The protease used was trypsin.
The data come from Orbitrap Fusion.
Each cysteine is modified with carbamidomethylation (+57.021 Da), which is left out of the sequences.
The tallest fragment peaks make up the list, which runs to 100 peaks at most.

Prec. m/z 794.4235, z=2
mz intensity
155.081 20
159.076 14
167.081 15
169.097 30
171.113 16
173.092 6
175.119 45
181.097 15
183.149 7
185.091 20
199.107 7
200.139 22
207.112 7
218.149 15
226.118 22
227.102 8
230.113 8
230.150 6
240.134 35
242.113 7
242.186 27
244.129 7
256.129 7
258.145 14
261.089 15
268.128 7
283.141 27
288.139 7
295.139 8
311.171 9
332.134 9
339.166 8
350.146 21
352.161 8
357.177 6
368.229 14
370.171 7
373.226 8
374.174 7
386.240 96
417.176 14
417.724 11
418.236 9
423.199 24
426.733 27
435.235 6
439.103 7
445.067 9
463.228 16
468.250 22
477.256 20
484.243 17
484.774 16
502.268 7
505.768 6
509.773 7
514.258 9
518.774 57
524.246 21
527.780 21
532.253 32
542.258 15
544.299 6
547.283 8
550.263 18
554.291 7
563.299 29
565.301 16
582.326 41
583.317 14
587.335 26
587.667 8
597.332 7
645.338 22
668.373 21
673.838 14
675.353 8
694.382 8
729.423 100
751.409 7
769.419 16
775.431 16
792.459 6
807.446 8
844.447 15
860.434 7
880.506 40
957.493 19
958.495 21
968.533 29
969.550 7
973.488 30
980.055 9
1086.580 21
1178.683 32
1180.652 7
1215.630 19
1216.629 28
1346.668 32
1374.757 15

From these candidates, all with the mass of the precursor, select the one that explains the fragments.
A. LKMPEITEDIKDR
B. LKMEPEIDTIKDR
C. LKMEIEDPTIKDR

Choice C, LKMEIEDPTIKDR.

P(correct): 99%
Assigned peaks: 175.119 (y1), 418.236 (y3), 729.423 (y6), 844.447 (y7), 973.488 (y8), 1086.580 (y9), 1215.630 (y10), 1346.668 (y11), 673.838 (y11^2+), 242.186 (b2), 373.226 (b3), 502.268 (b4), 597.332 (b5-H2O)